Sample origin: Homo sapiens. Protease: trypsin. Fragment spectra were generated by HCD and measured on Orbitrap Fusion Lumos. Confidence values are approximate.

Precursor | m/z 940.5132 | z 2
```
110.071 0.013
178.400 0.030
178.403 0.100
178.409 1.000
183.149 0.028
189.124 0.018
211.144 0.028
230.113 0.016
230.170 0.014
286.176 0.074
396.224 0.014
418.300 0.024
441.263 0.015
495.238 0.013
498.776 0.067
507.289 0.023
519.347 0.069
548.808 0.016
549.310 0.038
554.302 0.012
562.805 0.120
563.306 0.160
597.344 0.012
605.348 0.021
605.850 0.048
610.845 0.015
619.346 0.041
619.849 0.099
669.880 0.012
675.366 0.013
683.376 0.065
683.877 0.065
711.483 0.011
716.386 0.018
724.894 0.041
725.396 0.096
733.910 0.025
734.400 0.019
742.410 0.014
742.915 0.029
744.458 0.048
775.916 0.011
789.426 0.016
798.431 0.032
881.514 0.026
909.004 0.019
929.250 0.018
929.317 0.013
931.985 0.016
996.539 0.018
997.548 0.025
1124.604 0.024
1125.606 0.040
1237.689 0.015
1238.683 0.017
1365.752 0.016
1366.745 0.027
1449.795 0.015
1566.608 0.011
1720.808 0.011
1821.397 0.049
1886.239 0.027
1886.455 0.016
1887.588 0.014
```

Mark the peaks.
189.124 [y2] | 286.176 [y3] | 418.300 [b1] | 519.347 [b2] | 744.458 [b4] | 881.514 [b5] | 996.539 [b6] | 1124.604 [b7] | 562.805 [b7++] | 1237.689 [b8] | 619.346 [b8++] | 1365.752 [b9] | 683.376 [b9++] | 396.224 [y4-H2O] | 724.894 [b10-H2O++] | 789.426 [b11-NH3++] | 110.071 [imm H] | 563.306 [b7++ iso1] | 683.877 [b9++ iso1] | 1238.683 [b8 iso1]

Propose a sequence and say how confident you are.
(tmtpro)-LTPQHDQIQTQPLG
Reliability: confident, 99%